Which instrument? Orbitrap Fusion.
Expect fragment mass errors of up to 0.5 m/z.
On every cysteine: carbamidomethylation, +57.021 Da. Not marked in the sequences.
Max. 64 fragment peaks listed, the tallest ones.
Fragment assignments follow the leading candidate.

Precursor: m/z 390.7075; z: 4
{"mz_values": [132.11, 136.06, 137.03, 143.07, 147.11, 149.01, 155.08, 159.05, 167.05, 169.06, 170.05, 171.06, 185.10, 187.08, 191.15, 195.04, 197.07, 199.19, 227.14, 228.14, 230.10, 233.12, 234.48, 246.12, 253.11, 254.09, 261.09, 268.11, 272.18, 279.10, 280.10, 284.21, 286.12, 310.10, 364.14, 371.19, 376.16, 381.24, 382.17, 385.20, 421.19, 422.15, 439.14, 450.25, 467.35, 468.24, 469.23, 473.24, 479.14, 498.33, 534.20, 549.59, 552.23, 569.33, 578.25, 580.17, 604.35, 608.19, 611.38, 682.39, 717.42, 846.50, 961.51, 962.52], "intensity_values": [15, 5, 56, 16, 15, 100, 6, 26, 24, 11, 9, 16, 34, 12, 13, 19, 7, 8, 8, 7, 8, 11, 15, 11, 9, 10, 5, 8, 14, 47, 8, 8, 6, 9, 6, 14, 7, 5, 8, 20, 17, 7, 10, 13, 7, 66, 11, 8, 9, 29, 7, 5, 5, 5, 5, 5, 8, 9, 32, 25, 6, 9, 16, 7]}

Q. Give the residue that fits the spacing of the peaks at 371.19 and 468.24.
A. The spacing of 97.05 matches proline (P), whose residue mass is 97.05.

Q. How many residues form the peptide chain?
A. 13 residues in total.

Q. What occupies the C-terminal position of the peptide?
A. R = arginine.

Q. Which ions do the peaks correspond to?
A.
- 185.10: y1
- 272.18: y2
- 137.03: y2^2
- 371.19: y3
- 468.24: y4
- 604.35: y5
- 717.42: y6
- 846.50: y7
- 961.51: y8
- 578.25: y10^2
- 479.14: b8^2
- 167.05: y1-H2O
- 254.09: y2-H2O
- 450.25: y4-H2O
- 569.33: y10-H2O^2
- 191.15: a2
- 159.05: W immonium
- 469.23: y4 M+1
- 962.52: y8 M+1

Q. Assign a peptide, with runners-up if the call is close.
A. FAWGHDELK[+8.0142]PVSR[+10.0083]
Match probability: 0.99

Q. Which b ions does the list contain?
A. b8.

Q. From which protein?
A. Endoplasmic reticulum mannosyl-oligosaccharide 1,2-alpha-mannosidase (MAN1B1, Q9UKM7), residues 267 to 279.